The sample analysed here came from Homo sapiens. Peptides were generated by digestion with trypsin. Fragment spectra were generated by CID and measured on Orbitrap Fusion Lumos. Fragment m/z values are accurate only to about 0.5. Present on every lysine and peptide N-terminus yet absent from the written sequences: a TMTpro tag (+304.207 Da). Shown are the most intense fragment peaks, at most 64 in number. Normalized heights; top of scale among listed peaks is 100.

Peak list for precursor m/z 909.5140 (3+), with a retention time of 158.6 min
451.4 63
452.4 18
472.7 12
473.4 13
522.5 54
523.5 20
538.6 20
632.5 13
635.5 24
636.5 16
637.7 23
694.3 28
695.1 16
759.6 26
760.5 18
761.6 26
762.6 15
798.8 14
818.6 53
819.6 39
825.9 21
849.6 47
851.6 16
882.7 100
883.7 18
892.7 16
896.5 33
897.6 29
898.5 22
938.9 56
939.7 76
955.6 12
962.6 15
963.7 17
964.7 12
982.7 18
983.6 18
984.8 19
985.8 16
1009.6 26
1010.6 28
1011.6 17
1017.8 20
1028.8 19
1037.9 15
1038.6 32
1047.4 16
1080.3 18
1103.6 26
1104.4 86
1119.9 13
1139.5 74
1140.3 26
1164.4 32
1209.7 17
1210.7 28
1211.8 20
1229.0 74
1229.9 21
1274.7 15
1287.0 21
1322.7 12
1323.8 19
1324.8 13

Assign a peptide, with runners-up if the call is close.
TLLEGSGLESIISIIHSSLAEPR - 99%

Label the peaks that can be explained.
632.5 -> b3; 759.6 -> y7 or b12^2; 761.6 -> b4; 762.6 -> b4 M+1; 818.6 -> b5; 896.5 -> y8; 962.6 -> b7; 983.6 -> y19^2; 984.8 -> b16^2; 1009.6 -> y9

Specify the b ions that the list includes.
b3, b4, b5, b7 and b16.

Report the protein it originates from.
Fatty acid synthase (FASN, P49327), residues 2483 to 2505.

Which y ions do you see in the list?
y8, y9 and y19.

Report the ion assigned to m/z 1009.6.
Peak at m/z 1009.6, assigned y9: the last 9 residues (IHSSLAEPR), charge 1+.